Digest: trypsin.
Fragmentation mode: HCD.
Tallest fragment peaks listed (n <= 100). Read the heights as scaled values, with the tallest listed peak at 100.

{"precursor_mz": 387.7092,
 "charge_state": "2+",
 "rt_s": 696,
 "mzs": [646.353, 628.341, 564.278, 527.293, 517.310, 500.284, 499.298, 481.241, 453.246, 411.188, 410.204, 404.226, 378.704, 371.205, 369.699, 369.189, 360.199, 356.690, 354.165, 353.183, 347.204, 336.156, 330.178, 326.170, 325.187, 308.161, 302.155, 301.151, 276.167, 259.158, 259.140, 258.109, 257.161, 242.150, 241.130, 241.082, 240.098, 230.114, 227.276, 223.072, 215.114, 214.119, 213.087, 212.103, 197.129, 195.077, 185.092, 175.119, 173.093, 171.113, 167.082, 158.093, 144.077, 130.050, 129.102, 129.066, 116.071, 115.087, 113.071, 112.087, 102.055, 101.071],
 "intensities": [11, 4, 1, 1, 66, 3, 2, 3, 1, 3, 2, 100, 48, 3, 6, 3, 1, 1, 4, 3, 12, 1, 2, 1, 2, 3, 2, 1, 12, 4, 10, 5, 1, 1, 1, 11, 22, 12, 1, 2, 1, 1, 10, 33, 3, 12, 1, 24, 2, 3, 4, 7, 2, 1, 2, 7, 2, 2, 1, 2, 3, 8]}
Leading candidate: QELGATR
Probability correct: 99%
Mods: none | Molecular formula: C31H55N11O12 | Mass error: +0.9 ppm | Share of listed intensity explained: 79% | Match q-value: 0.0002
Peak labels:
* 101.07 = a1
* 102.06 = imm E
* 112.09 = imm R-NH3
* 129.07 = internal-GA
* 158.09 = y1-NH3
* 171.11 = internal-LG
* 173.09 = internal-AT
* 175.12 = y1
* 230.11 = a2
* 240.10 = b2-H2O
* 241.08 = b2-NH3
* 242.15 = internal-LGA
* 258.11 = b2
* 259.14 = y2-NH3
* 259.16 = y5^2+
* 276.17 = y2
* 330.18 = y3-NH3
* 347.20 = y3
* 353.18 = b3-H2O
* 354.17 = b3-NH3
* 378.70 = p-H2O^2+
* 404.23 = y4
* 410.20 = b4-H2O
* 411.19 = b4-NH3
* 481.24 = b5-H2O
* 499.30 = y5-H2O
* 500.28 = y5-NH3
* 517.31 = y5
* 628.34 = y6-H2O
* 646.35 = y6